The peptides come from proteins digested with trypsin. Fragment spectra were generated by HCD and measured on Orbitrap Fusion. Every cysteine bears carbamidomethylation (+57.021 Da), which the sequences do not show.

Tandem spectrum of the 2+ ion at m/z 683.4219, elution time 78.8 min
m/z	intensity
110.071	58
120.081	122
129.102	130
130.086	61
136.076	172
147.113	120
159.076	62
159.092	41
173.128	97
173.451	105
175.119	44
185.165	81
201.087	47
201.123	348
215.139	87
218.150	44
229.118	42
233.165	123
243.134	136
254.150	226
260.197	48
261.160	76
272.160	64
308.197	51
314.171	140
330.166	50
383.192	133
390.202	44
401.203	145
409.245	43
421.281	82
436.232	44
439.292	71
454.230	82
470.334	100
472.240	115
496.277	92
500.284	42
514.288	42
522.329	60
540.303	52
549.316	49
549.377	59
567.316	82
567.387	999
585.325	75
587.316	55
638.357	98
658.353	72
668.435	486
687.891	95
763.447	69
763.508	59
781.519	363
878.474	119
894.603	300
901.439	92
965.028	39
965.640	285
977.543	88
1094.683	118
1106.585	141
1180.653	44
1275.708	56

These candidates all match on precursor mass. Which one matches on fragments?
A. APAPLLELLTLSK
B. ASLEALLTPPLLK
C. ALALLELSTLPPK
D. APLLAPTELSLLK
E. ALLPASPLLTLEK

Final answer: B, ASLEALLTPPLLK. The matched b and y ions number 1 for A, 14 for B, 1 for C, 2 for D and 1 for E.

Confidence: 99%
Fragment ions:
m/z 129.102: y1-H2O
m/z 130.086: y1-NH3
m/z 147.113: y1
m/z 159.076: b2
m/z 173.128: int(SL-CO)
m/z 201.087: int(EA)
m/z 201.123: int(SL)
m/z 215.139: int(LT)
m/z 243.134: int(LE)
m/z 254.150: b3-H2O
m/z 260.197: y2
m/z 272.160: b3
m/z 308.197: int(PPL)
m/z 314.171: int(LEA)
m/z 330.166: int(SLE)
m/z 383.192: b4-H2O
m/z 401.203: b4
m/z 409.245: int(LTPP)
m/z 421.281: int(PPLL)
m/z 439.292: y8-NH3++
m/z 454.230: b5-H2O
m/z 470.334: y4
m/z 472.240: b5
m/z 567.316: b6-H2O
m/z 567.387: y5
m/z 585.325: b6
m/z 668.435: y6
m/z 763.508: y7-H2O
m/z 781.519: y7
m/z 894.603: y8
m/z 965.640: y9
m/z 1094.683: y10
Probable co-eluting peptide: LFEVDTLIGGFR/2 at m/z 683.87, with y1 175.119, b2 261.160, b3 390.202, y4 436.232, y5 549.316, y7 763.447, y8 878.474, y9 977.543, y10 1106.585